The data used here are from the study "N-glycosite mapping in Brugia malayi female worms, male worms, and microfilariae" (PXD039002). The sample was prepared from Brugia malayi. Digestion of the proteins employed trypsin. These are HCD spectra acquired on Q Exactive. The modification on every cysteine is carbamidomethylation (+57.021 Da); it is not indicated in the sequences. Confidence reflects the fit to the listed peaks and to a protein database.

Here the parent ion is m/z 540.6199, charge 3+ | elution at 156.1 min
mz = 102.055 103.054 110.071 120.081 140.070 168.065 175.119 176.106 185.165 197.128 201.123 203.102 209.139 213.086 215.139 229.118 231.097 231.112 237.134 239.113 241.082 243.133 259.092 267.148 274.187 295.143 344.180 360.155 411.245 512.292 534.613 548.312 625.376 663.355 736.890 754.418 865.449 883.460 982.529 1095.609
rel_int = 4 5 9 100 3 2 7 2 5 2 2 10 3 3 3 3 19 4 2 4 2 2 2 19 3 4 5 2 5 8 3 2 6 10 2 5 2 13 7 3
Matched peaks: 175.119 y1 +R, 274.187 y2 +V, 411.245 y3 +H, 512.292 y4 +T, 625.376 y5 +L, 754.418 y6 +E, 883.460 y7 +E, 982.529 y8 +V, 1095.609 y9 +L, 548.312 y9++, 663.355 y11++ +TE, 736.890 y12++ +F, 295.143 b2 +FF, 865.449 y7-H2O, 267.148 a2, 534.613 precursor-H2O+++, 197.128 LT-H2O internal, 201.123 VE-CO internal, 203.102 TE-CO internal, 209.139 HV-CO internal, 213.086 TE-H2O internal, 215.139 LT internal, 229.118 VE internal, 231.097 TE internal, 237.134 HV internal, 239.113 TH internal, 241.082 EE-H2O internal, 243.133 EL internal, 259.092 EE internal, 344.180 TEL internal, 102.055 immonium E, 110.071 immonium H, 120.081 immonium F
Ranking:
1) FFTELVEELTHVR - confident, 99%
Modified residues: none; Formula: C75H114N18O22; Calculated mass: 1618.8355 Da; Explained intensity: 92%; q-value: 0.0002; Taxon: Brugia malayi; Measured neutral mass: 1618.838 Da; Order taken from the database: T3-E4